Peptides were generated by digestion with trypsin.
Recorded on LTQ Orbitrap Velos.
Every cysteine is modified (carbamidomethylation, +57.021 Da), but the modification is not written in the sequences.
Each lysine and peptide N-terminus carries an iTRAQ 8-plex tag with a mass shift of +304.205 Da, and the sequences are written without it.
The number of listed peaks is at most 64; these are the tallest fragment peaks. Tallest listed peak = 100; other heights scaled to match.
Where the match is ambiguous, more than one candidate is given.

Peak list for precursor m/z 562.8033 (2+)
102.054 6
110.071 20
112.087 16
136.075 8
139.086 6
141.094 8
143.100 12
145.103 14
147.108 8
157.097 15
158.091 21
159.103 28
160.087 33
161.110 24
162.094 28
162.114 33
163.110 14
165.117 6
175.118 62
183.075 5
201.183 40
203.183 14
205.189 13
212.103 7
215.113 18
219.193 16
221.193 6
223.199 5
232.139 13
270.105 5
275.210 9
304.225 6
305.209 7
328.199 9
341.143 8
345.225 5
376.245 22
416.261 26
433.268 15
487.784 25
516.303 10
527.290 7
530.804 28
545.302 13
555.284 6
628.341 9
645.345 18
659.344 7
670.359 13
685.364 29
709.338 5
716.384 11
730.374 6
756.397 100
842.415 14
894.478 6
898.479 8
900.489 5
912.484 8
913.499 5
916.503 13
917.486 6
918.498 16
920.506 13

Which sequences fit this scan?
AGM(ox)EALGR
Match confidence: very high, 99%

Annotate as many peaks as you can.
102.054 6 Imm-E
110.071 20 ?
112.087 16 Imm-R-NH3
136.075 8 ?
139.086 6 ?
141.094 8 ?
143.100 12 ?
145.103 14 ?
147.108 8 ?
157.097 15 ?
158.091 21 y1-NH3
159.103 28 ?
160.087 33 ?
161.110 24 ?
162.094 28 ?
162.114 33 ?
163.110 14 ?
165.117 6 ?
175.118 62 y1
183.075 5 ?
201.183 40 ?
203.183 14 ?
205.189 13 ?
212.103 7 ?
215.113 18 y2-NH3
219.193 16 ?
221.193 6 ?
223.199 5 ?
232.139 13 y2
270.105 5 ?
275.210 9 ?
304.225 6 ?
305.209 7 intact tag
328.199 9 y3-NH3
341.143 8 ?
345.225 5 y3
376.245 22 b1
416.261 26 y4
433.268 15 b2
487.784 25 ?
516.303 10 b3-CH4SO
527.290 7 y5-H2O
530.804 28 prec-CH4SO^2
545.302 13 y5
555.284 6 ?
628.341 9 y6-CH4SO
645.345 18 b4-CH4SO
659.344 7 ?
670.359 13 ?
685.364 29 ?
709.338 5 b4
716.384 11 b5-CH4SO
730.374 6 ?
756.397 100 ?
842.415 14 ?
894.478 6 ?
898.479 8 ?
900.489 5 ?
912.484 8 ?
913.499 5 ?
916.503 13 ?
917.486 6 ?
918.498 16 ?
920.506 13 ?

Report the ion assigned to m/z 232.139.
The peak at m/z 232.139 is y2: the last 2 residues (GR), charge 1+.